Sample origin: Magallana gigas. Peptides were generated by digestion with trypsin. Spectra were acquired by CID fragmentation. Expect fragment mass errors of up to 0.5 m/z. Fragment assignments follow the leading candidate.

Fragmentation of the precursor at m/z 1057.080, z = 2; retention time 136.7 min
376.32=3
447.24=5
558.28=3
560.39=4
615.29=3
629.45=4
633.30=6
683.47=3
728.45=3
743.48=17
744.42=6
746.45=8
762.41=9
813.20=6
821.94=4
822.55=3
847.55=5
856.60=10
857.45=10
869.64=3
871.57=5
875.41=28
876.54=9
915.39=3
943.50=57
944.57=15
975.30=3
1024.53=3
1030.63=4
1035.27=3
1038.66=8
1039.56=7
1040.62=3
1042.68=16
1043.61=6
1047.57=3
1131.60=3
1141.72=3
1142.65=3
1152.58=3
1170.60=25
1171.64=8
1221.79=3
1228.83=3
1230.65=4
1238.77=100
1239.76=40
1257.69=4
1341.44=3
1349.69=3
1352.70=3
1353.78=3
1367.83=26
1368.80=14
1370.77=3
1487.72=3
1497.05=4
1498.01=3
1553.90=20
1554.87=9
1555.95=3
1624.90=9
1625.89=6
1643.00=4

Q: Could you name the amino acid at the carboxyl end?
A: Lysine (K)

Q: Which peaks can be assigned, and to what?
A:
- y5, 558.28
- y6, 629.45
- y7, 743.48
- y8, 856.60
- y9, 943.50
- y10, 1042.68
- y11, 1141.72
- y12, 1238.77
- y13, 1367.83
- y15, 1553.90
- y16, 1624.90
- y16++, 813.20
- y17++, 869.64
- b3, 376.32
- b5, 560.39
- b7, 746.45
- b8, 875.41
- b11, 1170.60
- b12, 1257.69
- b13, 1370.77
- y12-NH3, 1221.79
- b7-H2O, 728.45
- b8-H2O, 857.45
- b11-H2O, 1152.58
- b13-H2O, 1352.70
- a8, 847.55
- a11, 1142.65
- y7 M+1, 744.42
- b8 M+1, 876.54
- y9 M+1, 944.57
- b11 M+1, 1171.64
- y12 M+1, 1239.76
- y13 M+1, 1368.80
- y15 M+1, 1554.87
- y16 M+1, 1625.89

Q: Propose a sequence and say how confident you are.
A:
1) IDFIAGEEPVVSINAQGLLK (confident)